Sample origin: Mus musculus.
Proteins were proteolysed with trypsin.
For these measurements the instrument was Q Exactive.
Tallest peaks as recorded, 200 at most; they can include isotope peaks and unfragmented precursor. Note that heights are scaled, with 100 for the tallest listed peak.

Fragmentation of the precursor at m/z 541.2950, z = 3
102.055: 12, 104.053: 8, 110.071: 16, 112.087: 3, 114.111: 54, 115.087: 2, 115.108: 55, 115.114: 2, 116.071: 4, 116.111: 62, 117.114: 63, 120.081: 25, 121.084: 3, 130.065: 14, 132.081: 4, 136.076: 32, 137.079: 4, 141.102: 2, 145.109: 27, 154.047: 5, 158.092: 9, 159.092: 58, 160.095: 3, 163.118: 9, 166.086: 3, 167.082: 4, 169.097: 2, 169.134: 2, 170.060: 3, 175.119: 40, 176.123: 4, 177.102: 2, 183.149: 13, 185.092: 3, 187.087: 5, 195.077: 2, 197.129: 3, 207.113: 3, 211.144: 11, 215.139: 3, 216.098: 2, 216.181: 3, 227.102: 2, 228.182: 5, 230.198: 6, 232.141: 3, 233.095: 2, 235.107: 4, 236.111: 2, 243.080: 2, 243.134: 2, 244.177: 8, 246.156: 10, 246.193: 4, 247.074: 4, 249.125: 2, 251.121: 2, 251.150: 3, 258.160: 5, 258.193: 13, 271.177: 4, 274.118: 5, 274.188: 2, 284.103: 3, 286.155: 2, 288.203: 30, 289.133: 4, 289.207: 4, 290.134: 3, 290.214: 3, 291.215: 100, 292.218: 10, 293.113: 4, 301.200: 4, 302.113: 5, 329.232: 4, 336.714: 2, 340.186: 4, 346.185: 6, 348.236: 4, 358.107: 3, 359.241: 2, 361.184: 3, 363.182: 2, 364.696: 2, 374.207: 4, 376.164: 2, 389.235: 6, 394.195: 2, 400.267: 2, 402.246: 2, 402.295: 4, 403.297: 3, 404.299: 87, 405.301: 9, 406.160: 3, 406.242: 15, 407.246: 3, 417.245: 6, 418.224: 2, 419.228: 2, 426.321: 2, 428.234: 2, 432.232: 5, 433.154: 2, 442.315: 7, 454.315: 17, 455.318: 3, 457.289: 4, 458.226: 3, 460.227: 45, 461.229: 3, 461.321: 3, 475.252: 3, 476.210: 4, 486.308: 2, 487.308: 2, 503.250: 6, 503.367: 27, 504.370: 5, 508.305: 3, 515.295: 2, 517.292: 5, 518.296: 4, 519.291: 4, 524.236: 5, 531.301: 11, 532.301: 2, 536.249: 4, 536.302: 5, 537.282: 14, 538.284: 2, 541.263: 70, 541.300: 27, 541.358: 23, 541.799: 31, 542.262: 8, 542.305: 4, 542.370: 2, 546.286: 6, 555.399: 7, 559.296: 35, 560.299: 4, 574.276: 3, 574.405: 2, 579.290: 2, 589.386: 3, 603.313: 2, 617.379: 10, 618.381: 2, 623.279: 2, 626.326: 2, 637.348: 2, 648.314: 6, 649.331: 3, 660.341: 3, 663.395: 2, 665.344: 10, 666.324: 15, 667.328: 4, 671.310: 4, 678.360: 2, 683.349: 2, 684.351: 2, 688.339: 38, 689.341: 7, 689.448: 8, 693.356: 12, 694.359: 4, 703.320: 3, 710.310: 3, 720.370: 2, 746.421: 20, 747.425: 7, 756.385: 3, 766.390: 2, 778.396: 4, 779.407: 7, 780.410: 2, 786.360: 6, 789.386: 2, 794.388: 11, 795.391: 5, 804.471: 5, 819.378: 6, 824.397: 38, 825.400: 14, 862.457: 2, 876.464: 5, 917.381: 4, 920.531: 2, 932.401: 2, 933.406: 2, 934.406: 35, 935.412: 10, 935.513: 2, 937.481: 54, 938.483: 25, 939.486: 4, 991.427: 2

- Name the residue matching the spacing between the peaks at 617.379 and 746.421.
  Observed difference: 129.042. Matching residue: glutamate (E). Residue mass: 129.043.

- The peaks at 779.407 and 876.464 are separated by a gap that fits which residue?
  The interval measures 97.057 and matches proline (P), residue mass 97.053.

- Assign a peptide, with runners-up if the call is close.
  #1 (itraq4)-VPIYEPLEMDK(itraq4): 0.99

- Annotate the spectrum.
  291.215 [y1]; 406.242 [y2]; 537.282 [y3]; 666.324 [y4]; 779.407 [y5]; 876.464 [y6]; 244.177 [b1]; 454.315 [b3]; 617.379 [b4]; 746.421 [b5]; 274.188 [y1-17]; 648.314 [y4-18]; 216.181 [a1]; 426.321 [a3]; 589.386 [a4]; 541.300 [p^3+]; 340.186 [internal EPL]; 374.207 [internal PIY]; 503.250 [internal PIYE]; 102.055 [Imm-E]; 104.053 [Imm-M]; 136.076 [Imm-Y]; 145.109 [cleaved tag]; 114.111 [reporter ion]; 115.108 [reporter ion]; 115.114 [reporter ion]; 116.111 [reporter ion]; 117.114 [reporter ion]; 137.079 [Imm-Y iso1]; 292.218 [y1 iso1]; 407.246 [y2 iso1]; 455.318 [b3 iso1]; 538.284 [y3 iso1]; 618.381 [b4 iso1]; 667.328 [y4 iso1]; 747.425 [b5 iso1]; 780.410 [y5 iso1]

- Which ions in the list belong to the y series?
  y1, y2, y3, y4, y5 and y6.

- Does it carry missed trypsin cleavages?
  Missed cleavages: none.

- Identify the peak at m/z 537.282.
  Ion y3 is the peak at m/z 537.282: the last 3 residues (MDK), charge 1+.